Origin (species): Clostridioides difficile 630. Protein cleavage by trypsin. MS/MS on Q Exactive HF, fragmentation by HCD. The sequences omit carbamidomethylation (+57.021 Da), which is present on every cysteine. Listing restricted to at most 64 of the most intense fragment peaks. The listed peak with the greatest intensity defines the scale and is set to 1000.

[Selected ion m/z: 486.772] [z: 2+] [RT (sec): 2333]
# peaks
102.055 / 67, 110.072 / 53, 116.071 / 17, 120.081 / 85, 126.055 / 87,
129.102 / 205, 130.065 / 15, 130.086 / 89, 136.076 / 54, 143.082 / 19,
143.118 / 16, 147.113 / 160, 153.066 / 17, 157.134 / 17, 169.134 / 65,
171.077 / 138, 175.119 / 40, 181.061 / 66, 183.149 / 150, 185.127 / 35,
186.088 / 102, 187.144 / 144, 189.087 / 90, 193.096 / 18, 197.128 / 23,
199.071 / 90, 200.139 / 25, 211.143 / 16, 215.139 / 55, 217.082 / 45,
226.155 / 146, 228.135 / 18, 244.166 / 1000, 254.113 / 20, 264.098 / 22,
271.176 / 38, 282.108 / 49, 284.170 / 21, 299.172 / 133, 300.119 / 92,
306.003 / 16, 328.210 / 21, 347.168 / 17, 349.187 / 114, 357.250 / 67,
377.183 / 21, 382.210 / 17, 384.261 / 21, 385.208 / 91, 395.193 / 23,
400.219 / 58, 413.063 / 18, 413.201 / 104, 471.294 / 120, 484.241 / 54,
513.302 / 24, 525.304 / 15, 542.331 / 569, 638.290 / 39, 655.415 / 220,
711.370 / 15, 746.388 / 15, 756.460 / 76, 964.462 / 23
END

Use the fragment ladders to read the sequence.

Charge 2+ and m/z 486.772 put the neutral mass of the precursor at 971.529 Da.

Here is the y series, read from the C-terminus and starting from water plus a proton (19.018):
y1 147.113: +128.095 = K
y2 244.166: +97.053 = P
y3 357.250: +113.084 = L/I
y4 471.294: +114.044 = N
y5 542.331: +71.037 = A
y6 655.415: +113.084 = L/I
y7 756.460: +101.045 = T
Subtracting the last y ion from MH+: 216.08 = a gap (could be D + T, or E + S, in either order)

Reading, N- to C-terminus: {216.08}TLANLPK (unresolved stretches are given as masses). L = Leu or Ile.

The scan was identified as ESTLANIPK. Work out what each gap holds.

216.08: ES, 216.075 by calculation
Whole peptide: calculated 971.529 Da, measured 971.529.

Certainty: secure
Interpreted peaks: 102.055 [a1] | 129.102 [y1-H2O] | 130.086 [y1-NH3] | 147.113 [y1] | 157.134 [int. LA-CO] | 183.149 [int. IP-CO] | 185.127 [int. LA] | 186.088 [int. AN] | 187.144 [int. TL-CO] | 189.087 [a2] | 197.128 [int. TL-H2O] | 199.071 [b2-H2O] | 200.139 [int. NI-CO] | 211.143 [int. IP] | 215.139 [int. TL] | 217.082 [b2] | 226.155 [y2-H2O] | 228.135 [int. NI] | 244.166 [y2] | 299.172 [int. LAN] | 300.119 [b3-H2O] | 328.210 [y6^2] | 357.250 [y3] | 400.219 [int. TLAN] | 413.201 [b4-H2O] | 471.294 [y4] | 484.241 [b5-H2O] | 525.304 [y5-NH3] | 542.331 [y5] | 655.415 [y6] | 711.370 [b7-H2O] | 756.460 [y7]